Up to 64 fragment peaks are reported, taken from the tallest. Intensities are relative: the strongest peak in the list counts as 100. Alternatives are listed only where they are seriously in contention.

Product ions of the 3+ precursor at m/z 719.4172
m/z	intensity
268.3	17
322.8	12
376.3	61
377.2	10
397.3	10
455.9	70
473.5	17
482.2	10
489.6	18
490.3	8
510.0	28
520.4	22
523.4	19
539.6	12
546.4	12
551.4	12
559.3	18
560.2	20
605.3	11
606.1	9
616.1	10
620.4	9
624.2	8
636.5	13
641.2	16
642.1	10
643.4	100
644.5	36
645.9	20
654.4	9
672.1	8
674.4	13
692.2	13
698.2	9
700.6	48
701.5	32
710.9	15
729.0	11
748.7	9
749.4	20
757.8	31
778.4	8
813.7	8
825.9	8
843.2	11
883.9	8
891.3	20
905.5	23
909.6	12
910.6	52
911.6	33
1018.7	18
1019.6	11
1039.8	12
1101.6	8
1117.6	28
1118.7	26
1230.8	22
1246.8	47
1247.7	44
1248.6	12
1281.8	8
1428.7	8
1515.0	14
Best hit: [+229.1629]-M[+31.9898]GLVDQLVEPLGPGIK[+229.1629]
P(correct): 0.85
Could also be: something else (prob. 0.15)
Modifications: a TMT 6/10/11-plex tag on the N-terminus, dioxidation on M1 and a TMT 6/10/11-plex tag on K16 | Molecular formula: C91[13C]8H168N20[15N]2O28S | Mass error: -1.4 ppm | Intensity explained: 60% | Source protein: Trifunctional enzyme subunit alpha, mitochondrial (Hadha, Q8BMS1) | Protein positions: 215-230 | Organism: Mus musculus | Order not shown by the fragments: M1-Q6
Identified fragments:
268.3	17	?
322.8	12	?
376.3	61	y1
377.2	10	y1 isotope
397.3	10	?
455.9	70	y7 2+
473.5	17	?
482.2	10	?
489.6	18	y2
490.3	8	?
510.0	28	b7 2+
520.4	22	y8 2+
523.4	19	?
539.6	12	?
546.4	12	y3
551.4	12	?
559.3	18	b8 2+
560.2	20	?
605.3	11	?
606.1	9	?
616.1	10	?
620.4	9	?
624.2	8	b9 2+
636.5	13	?
641.2	16	?
642.1	10	?
643.4	100	y4
644.5	36	y4 isotope
645.9	20	?
654.4	9	?
672.1	8	?
674.4	13	?
692.2	13	?
698.2	9	?
700.6	48	y5
701.5	32	?
710.9	15	?
729.0	11	b11 2+
748.7	9	?
749.4	20	?
757.8	31	b12 2+
778.4	8	?
813.7	8	y6
825.9	8	?
843.2	11	?
883.9	8	?
891.3	20	b15 2+
905.5	23	b6
909.6	12	?
910.6	52	y7
911.6	33	y7 isotope
1018.7	18	b7
1019.6	11	b7 isotope
1039.8	12	y8
1101.6	8	?
1117.6	28	b8
1118.7	26	?
1230.8	22	?
1246.8	47	b9
1247.7	44	b9 isotope
1248.6	12	?
1281.8	8	?
1428.7	8	?
1515.0	14	?

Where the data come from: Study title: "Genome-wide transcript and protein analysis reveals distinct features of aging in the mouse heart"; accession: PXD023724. This sample is of Mus musculus origin. Sample details: strain: Diversity Outbred; material: heart; mixed in run: 10 mice of ages 6, 12 and 18 months, both sexes. Enzymatic digestion was performed using trypsin. Peptides were fragmented with CID and the spectra were recorded on Orbitrap Fusion. Fragment m/z values are accurate only to about 0.5.